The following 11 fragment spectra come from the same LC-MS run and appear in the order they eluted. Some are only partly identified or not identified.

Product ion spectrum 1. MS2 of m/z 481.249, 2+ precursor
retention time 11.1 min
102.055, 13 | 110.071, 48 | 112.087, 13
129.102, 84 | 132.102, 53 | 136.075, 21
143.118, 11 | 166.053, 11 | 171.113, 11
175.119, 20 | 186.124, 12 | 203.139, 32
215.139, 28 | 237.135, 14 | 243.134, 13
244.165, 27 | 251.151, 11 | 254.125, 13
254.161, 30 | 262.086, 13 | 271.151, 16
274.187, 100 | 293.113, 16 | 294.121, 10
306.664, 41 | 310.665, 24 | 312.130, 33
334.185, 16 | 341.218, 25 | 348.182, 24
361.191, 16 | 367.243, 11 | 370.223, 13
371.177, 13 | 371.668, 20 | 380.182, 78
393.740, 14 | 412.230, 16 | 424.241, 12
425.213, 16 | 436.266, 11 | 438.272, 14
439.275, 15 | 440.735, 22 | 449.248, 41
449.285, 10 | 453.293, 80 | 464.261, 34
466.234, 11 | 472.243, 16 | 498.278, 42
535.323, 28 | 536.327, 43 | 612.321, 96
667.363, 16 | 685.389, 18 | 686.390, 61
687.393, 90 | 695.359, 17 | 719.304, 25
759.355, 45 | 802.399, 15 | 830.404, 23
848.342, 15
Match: NRVQNM(ox)AL
Probability: 0.95
Molecular formula: C38H68N14O13S
Taxon: Homo sapiens
Neutral mass: 960.483 Da
Order taken from the database: N1-R2
Interpreted peaks: y1 (132.102), y2 (203.139), b2 (271.151), b3 (370.223), b4 (498.278), b5 (612.321), b5^2 (306.664), b6 (759.355), b6^2 (380.182), b2-17 (254.125), b6-64 (695.359), b6-18^2 (371.177), b6-17^2 (371.668), parent-64^2 (449.248), parent-18^2 (472.243), R-17 immonium (112.087)

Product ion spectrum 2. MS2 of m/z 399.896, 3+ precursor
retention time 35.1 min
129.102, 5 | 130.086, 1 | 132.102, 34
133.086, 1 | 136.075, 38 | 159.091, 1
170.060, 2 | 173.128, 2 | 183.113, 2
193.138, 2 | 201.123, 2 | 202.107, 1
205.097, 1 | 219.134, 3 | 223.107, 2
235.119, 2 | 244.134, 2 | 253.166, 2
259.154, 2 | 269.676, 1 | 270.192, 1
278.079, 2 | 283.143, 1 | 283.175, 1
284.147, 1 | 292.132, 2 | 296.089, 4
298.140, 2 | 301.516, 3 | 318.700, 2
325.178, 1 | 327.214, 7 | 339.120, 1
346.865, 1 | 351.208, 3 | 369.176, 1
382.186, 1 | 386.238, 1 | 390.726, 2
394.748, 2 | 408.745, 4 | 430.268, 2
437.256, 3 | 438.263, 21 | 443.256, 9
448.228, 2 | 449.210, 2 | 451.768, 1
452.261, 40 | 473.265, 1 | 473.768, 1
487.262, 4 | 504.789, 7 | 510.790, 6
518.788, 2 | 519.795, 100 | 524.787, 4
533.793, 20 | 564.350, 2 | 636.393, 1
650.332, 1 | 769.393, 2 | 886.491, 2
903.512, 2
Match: LRQVRYSYL
Probability: 0.90
Molecular formula: C55H88N16O14
Taxon: Homo sapiens
Neutral mass: 1196.666 Da
Order taken from the database: L1-R2, Q3-R5
Interpreted peaks: y1 (132.102), b2 (270.192), b5^2 (327.214), b6^2 (408.745), b7 (903.512), b7^2 (452.261), b8^2 (533.793), b2-17 (253.166), b5-17 (636.393), b5-17^2 (318.700), b7-17 (886.491), b7-18^2 (443.256), b8-18^2 (524.787), Y immonium (136.075)

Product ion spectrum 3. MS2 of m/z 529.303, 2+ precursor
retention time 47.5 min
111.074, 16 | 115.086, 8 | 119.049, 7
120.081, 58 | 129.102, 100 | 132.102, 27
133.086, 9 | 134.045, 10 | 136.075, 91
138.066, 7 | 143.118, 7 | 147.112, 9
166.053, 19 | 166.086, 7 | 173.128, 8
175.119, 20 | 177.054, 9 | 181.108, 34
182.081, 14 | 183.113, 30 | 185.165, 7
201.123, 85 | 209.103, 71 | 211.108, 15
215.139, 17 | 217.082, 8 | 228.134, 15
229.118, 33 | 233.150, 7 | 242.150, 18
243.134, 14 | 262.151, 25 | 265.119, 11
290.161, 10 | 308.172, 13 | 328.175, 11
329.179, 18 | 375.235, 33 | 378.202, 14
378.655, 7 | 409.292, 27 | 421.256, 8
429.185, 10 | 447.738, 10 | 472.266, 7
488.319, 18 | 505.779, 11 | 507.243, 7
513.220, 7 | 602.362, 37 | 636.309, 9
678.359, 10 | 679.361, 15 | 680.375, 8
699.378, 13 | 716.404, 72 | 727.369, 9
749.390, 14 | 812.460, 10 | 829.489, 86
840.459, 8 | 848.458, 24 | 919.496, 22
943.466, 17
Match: EVLNNLISR
Probability: 0.99
Molecular formula: C45H80N14O15
Taxon: Homo sapiens
Neutral mass: 1056.591 Da
Order taken from the database: E1-V2
Interpreted peaks: y1 (175.119), y2 (262.151), y3 (375.235), y4 (488.319), y5 (602.362), y6 (716.404), y7 (829.489), b2 (229.118), y6-17 (699.378), y7-17 (812.460), b2-18 (211.108), a2 (201.123)

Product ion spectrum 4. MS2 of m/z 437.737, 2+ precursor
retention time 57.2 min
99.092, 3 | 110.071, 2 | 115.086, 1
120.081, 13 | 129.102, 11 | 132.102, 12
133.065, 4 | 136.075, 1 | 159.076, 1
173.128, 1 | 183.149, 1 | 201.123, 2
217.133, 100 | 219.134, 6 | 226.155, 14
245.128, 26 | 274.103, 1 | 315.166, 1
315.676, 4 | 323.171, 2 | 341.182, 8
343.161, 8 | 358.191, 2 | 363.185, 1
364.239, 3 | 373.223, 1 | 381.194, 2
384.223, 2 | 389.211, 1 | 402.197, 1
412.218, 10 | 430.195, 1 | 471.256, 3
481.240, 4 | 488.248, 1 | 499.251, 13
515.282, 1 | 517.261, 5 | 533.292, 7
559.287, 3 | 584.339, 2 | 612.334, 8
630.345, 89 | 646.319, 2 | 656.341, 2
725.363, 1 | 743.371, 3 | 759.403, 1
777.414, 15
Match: PFPKDASL
Probability: 0.90
Molecular formula: C41H63N9O12
Taxon: Homo sapiens
Neutral mass: 873.459 Da
Order taken from the database: K4-A6
Interpreted peaks: y1 (132.102), y2 (219.134), y5 (533.292), y6 (630.345), y6^2 (315.676), y7 (777.414), y7^2 (389.211), b2 (245.128), b6 (656.341), b7 (743.371), y2-18 (201.123), y5-18 (515.282), y6-18 (612.334), y7-18 (759.403), b7-18 (725.363), b7-18^2 (363.185), a2 (217.133), int(AS) (159.076), int(PK) (226.155), int(DAS) (274.103), int(KDA) (315.166), int(PKD) (341.182), int(FPK) (373.223), int(KDAS) (402.197), int(PKDA) (412.218), int(FPKD) (488.248), int(PKDAS) (499.251), F immonium (120.081)

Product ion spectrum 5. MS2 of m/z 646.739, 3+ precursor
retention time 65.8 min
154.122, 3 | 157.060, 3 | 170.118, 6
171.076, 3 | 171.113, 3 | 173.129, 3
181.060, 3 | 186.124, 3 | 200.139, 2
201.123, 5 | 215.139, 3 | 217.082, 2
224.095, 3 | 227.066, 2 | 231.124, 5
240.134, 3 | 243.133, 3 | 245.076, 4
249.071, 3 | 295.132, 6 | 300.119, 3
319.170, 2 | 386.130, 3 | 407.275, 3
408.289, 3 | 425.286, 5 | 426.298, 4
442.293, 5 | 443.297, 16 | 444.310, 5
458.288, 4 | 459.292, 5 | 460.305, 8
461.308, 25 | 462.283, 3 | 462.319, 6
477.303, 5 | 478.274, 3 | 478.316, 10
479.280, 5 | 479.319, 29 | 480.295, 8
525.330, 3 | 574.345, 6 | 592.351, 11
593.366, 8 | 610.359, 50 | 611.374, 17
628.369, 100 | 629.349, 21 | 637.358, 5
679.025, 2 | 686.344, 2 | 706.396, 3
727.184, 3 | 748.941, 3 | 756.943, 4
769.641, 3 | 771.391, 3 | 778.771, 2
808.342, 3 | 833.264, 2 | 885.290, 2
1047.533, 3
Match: no confident match
Neutral mass: 1937.195 Da

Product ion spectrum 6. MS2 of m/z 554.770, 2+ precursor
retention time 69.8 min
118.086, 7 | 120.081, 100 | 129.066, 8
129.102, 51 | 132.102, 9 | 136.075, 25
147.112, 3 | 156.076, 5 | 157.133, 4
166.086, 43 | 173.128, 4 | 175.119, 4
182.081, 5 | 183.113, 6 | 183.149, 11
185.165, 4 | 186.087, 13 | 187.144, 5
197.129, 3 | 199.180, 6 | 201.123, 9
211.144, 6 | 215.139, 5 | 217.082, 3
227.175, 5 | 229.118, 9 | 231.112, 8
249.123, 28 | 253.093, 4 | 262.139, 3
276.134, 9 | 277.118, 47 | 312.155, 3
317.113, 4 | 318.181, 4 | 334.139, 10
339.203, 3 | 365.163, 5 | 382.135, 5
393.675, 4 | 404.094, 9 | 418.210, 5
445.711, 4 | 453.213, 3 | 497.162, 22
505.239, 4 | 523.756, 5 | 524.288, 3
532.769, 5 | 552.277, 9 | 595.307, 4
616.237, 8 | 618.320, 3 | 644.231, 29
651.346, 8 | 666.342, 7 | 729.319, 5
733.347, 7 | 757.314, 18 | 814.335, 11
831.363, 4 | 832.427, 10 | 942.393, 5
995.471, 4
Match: FEVDLSHVY
Probability: 0.95
Molecular formula: C52H73N11O16
Taxon: Homo sapiens
Neutral mass: 1107.525 Da
Order taken from the database: F1-E2, H7-V8
Interpreted peaks: y1 (182.081), y3 (418.210), y4 (505.239), y5 (618.320), y6 (733.347), y7 (832.427), b2 (277.118), a2 (249.123), F immonium (120.081), Y immonium (136.075)

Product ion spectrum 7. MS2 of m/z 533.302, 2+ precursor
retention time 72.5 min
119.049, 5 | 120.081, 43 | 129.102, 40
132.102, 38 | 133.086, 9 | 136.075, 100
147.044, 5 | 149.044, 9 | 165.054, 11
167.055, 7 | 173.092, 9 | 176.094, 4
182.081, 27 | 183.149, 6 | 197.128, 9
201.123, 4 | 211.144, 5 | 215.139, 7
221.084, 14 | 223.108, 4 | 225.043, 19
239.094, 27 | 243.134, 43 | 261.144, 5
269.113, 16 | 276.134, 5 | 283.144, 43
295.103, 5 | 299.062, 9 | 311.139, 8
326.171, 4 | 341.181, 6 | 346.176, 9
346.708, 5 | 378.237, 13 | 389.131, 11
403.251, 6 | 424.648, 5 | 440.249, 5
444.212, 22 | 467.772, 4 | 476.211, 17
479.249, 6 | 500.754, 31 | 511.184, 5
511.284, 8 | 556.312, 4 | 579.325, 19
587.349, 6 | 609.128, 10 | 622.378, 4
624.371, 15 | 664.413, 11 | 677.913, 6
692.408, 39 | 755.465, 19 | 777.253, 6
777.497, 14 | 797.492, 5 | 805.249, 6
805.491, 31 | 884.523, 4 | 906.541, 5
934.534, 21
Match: KLPFTPLSY
Probability: 0.45
Not ruled out: other, 0.55
Neutral mass: 1064.589 Da
Interpreted peaks: y1 (182.081), y2 (269.113), y4 (479.249), b5 (587.349), b7 (797.492), b8 (884.523), int(PFT) (346.176), int(PFTPL) (556.312), F immonium (120.081), Y immonium (136.075)

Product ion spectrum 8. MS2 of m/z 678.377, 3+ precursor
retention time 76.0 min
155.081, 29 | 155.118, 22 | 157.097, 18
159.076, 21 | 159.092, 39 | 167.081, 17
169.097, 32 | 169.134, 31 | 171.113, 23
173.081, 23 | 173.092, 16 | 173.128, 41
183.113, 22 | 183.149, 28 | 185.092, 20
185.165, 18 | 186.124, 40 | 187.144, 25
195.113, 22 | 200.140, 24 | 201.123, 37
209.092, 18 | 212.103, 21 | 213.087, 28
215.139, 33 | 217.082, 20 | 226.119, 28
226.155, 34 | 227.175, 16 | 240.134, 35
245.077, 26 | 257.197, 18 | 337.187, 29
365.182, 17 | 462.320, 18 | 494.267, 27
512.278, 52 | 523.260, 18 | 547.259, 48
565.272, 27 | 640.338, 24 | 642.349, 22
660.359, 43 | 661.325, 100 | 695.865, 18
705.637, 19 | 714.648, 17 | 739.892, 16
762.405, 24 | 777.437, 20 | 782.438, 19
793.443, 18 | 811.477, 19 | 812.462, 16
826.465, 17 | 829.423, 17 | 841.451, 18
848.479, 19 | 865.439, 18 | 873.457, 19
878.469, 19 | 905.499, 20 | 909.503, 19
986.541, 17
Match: no peptide assigned
Neutral mass: 2032.109 Da

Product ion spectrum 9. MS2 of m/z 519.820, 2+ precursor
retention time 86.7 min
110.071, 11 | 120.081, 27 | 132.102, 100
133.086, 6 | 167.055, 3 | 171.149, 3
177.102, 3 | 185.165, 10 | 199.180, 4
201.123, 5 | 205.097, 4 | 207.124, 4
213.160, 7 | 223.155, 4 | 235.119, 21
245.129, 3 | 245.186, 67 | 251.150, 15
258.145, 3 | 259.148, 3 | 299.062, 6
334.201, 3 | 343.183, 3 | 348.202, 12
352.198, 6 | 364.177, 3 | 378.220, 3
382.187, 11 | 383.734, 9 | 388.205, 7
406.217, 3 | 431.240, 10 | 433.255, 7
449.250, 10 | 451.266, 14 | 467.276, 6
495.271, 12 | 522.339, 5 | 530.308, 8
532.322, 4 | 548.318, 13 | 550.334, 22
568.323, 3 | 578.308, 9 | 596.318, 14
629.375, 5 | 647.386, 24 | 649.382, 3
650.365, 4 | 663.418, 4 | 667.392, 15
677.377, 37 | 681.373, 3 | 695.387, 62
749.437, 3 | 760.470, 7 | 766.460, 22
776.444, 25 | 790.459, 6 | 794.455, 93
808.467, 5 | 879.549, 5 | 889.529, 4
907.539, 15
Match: FPHLTVVLL
Probability: 0.98
Molecular formula: C52H83N11O11
Taxon: Homo sapiens
Neutral mass: 1037.625 Da
Order taken from the database: F1-P2
Interpreted peaks: y1 (132.102), y2 (245.186), b2 (245.129), b3 (382.187), b4 (495.271), b5 (596.318), b6 (695.387), b7 (794.455), b8 (907.539), b3-18 (364.177), b5-18 (578.308), b6-18 (677.377), b7-18 (776.444), b8-18 (889.529), a4 (467.276), a5 (568.323), a6 (667.392), a7 (766.460), a8 (879.549), int(VL-28) (185.165), int(TV) (201.123), int(PH-28) (207.124), int(VL) (213.160), int(HL-28) (223.155), int(PH) (235.119), int(HL) (251.150), int(PHL) (348.202), int(HLT) (352.198), int(PHLT) (449.250), int(HLTV) (451.266), int(PHLTV) (548.318), int(PHLTVV) (647.386), H immonium (110.071), F immonium (120.081)

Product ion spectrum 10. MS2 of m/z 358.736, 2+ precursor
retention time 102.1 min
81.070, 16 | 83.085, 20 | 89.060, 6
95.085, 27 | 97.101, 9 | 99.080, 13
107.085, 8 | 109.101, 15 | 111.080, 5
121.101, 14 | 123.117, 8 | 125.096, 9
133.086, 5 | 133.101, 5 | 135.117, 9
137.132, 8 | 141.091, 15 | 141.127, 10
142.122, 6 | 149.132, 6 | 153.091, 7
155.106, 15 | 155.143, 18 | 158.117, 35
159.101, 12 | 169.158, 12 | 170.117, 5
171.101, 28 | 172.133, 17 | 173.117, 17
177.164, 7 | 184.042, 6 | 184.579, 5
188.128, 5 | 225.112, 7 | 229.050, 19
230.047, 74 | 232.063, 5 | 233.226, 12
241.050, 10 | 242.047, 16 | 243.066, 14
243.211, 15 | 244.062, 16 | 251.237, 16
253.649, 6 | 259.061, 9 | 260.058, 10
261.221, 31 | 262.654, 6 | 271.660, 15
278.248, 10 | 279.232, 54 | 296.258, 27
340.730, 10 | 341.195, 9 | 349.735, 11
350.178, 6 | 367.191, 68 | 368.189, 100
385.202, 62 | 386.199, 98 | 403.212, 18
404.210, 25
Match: unknown
Neutral mass: 715.457 Da

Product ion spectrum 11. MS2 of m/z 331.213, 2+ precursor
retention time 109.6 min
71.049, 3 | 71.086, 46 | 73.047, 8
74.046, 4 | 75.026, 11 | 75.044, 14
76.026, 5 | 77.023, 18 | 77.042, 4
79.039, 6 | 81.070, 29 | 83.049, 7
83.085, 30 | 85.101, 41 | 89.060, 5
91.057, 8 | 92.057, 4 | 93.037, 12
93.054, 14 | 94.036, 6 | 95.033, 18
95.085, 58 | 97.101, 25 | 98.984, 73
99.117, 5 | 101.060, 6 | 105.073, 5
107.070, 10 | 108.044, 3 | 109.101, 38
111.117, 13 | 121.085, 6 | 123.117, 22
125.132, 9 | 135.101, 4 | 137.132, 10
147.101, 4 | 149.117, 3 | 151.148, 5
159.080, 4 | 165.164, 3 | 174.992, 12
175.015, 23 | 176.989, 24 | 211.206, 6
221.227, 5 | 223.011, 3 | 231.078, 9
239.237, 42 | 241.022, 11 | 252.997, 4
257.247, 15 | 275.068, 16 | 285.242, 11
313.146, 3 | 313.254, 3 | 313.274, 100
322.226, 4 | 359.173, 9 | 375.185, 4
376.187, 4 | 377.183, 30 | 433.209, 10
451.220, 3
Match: no reliable match
Neutral mass: 660.411 Da

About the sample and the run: Biological source: Homo sapiens. Sample details: strain: LP-1; material: cell line MHC class I immunopeptides; extract: sequential acetonitrile elution (mix). Keep in mind that nobody digested this sample with a protease before measuring it. Peptides were fragmented with HCD and the spectra were recorded on Q Exactive.